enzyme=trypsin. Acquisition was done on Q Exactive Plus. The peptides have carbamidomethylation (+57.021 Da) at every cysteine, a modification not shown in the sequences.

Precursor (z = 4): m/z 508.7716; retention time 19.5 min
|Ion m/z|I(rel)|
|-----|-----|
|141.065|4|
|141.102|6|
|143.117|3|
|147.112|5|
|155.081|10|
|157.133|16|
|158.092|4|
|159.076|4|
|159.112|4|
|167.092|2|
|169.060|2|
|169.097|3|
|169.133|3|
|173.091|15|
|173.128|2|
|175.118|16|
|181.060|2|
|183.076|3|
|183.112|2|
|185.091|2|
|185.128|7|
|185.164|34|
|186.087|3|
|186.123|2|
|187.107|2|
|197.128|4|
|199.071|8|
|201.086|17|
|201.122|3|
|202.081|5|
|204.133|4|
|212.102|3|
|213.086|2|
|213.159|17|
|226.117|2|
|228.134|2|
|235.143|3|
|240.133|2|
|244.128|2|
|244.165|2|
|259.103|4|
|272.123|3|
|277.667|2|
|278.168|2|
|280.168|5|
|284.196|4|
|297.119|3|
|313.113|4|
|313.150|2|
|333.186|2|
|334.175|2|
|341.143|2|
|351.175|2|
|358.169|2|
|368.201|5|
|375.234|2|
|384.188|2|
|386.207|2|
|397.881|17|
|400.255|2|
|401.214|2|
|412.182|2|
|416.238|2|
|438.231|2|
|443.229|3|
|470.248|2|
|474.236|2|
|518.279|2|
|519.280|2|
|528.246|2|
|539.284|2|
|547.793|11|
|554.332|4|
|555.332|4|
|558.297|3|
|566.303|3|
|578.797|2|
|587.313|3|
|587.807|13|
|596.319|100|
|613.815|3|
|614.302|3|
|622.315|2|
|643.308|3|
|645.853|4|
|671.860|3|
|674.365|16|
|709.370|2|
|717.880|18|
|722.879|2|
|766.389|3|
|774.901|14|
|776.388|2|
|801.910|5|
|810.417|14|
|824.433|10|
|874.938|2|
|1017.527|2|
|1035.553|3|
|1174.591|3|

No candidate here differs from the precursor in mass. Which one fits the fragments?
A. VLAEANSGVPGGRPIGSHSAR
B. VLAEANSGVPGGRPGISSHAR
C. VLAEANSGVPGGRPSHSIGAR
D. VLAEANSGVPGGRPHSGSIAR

Option A, VLAEANSGVPGGRPIGSHSAR. The number of matched b and y ions is 17 for A, 15 for B, 14 for C and 14 for D.

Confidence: firm, 99%
Assignments: 596.32 = y12 2+; 185.16 = a2; 717.88 = y15 2+; 201.09 = internal-AE; 397.88 = y12 3+; 213.16 = b2; 175.12 = y1; 157.13 = internal-LA-CO; 674.37 = y14 2+; 173.09 = internal-AE-CO; 810.42 = y17 2+; 774.90 = y16 2+; 587.81 = y12-NH3 2+; 547.79 = y11 2+; 824.43 = y8; 155.08 = internal-PG; 185.13 = internal-LA; 202.08 = internal-NS; 801.91 = y17-NH3 2+; 368.20 = internal-PGGR; 141.07 = internal-SA-H2O; 259.10 = internal-NSG; 284.20 = b3; 159.08 = internal-SA; 645.85 = y13 2+; 197.13 = internal-VP; 158.09 = y1-NH3; 766.39 = y16-NH3 2+; 587.31 = y12-H2O 2+; 186.09 = internal-AN; 169.13 = internal-VP-CO; 272.12 = internal-AEA; 212.10 = internal-PGG; 614.30 = y6; 183.08 = internal-AE-H2O; 333.19 = y3; 226.12 = internal-SGV-H2O; 539.28 = y11-NH3 2+; 470.25 = y4; 709.37 = y7-H2O; 244.13 = internal-SGV; 519.28 = y10 2+; 874.94 = y18 2+; 358.17 = internal-NSGV